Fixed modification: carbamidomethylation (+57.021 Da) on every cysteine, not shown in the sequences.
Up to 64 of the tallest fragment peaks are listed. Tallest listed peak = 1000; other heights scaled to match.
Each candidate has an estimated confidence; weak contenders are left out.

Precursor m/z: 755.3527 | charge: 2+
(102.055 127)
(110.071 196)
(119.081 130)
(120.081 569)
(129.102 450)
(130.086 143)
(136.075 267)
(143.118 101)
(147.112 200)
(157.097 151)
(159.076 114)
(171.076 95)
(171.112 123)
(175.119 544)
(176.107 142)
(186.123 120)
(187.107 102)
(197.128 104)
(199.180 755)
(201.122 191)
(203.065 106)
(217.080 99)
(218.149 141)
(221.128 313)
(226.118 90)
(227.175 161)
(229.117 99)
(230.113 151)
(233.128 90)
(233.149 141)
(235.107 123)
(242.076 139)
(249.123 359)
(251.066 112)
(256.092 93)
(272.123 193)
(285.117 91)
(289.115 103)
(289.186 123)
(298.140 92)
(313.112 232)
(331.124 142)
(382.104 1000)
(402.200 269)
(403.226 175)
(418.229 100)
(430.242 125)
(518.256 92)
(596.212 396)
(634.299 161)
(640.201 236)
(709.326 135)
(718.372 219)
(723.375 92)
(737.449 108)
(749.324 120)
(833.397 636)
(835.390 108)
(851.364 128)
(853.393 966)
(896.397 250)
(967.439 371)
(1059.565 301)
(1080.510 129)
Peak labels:
147.112  y1 +K
218.149  y2 +A
289.186  y3 +A
418.229  y4 +E
634.299  y6 +SE
749.324  y7 +D
896.397  y8 +F
967.439  y9 +A
1080.510  y10 +L
157.097  b2 +VG
272.123  b3 +D
130.086  y1-NH3
201.122  y2-NH3
129.102  a2
331.124  GDSA internal
102.055  Imm-E
120.081  Imm-F
Best candidate: VGDSALAFDSEEAAK
Certainty: 0.90
Lower-ranked matches: none found
Molecular formula: C64H100N16O26
Calculated monoisotopic mass: 1508.6995 Da
Error: -5.7 ppm
Intensity explained: 26%
Bonds covered: 11 of 14
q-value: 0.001
Observed mass: 1508.691 Da
Peptide ends: one end was not made by the enzyme
Residues the ladder does not order: V1-G2, S4-A5, S10-E11

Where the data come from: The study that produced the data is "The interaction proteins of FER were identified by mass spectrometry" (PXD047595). Species: Arabidopsis thaliana. Conditions of this sample: genotype: FER-GFP transgenic; treatment: FER-GFP pull-down. The proteins underwent trypsin digestion. Data were collected with HCD fragmentation on Q Exactive Plus.